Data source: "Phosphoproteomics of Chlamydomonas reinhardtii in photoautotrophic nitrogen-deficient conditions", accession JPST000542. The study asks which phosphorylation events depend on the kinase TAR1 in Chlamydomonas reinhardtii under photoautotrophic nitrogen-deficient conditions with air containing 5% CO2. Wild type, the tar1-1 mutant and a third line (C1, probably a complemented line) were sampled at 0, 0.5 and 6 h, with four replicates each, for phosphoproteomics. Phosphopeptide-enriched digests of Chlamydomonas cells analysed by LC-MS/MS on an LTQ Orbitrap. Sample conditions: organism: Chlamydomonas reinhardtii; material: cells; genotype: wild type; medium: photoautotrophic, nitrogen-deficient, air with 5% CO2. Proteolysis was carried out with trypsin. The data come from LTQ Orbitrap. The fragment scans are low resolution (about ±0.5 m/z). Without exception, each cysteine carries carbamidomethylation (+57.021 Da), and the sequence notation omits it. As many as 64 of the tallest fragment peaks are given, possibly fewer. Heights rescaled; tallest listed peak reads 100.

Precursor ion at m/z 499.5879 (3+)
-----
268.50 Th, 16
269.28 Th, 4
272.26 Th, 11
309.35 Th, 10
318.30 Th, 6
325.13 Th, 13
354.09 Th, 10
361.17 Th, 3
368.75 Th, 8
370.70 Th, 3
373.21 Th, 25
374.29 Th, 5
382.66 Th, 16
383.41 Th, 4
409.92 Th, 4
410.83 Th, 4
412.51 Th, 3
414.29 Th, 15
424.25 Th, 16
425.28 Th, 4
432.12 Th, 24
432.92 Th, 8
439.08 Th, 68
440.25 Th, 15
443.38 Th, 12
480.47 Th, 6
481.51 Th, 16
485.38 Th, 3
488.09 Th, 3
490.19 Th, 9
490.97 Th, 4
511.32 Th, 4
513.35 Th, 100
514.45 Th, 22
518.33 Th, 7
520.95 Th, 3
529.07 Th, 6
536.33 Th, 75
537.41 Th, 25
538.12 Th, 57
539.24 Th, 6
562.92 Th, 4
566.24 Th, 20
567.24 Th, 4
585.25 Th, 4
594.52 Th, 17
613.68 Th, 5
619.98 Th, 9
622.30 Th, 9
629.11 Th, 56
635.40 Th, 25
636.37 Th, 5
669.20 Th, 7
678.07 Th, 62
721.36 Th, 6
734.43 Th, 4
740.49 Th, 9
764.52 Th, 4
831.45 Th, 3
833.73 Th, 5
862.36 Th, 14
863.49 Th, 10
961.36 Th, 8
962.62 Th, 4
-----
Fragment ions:
mz,ion
272.26,y(2)
373.21,y(3)
374.29,y(3)+i
382.66,b(7)^2 or b(8)-H3PO4^2
432.12,b(8)^2 or b(9)-H3PO4^2
480.47,y(8)^2
481.51,b(9)^2
518.33,y(4)-H2O
536.33,y(4)
537.41,y(4)+i
538.12,b(5) or y(9)^2
562.92,b(10)^2
594.52,y(10)^2
629.11,y(11)-H3PO4^2
635.40,y(5)
636.37,y(5)+i
678.07,y(11)^2
734.43,y(6)
764.52,b(8)-H3PO4
831.45,y(7)
862.36,b(8)
961.36,b(9)
Best match: AAS(ph)IDKPVVYTPR - firm, 99%
PTMs: phosphorylation on S3
Error: -1.2 ppm
Explained intensity: 49%
Bonds covered: 9 of 12
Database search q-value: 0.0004
Measured neutral mass: 1495.742 Da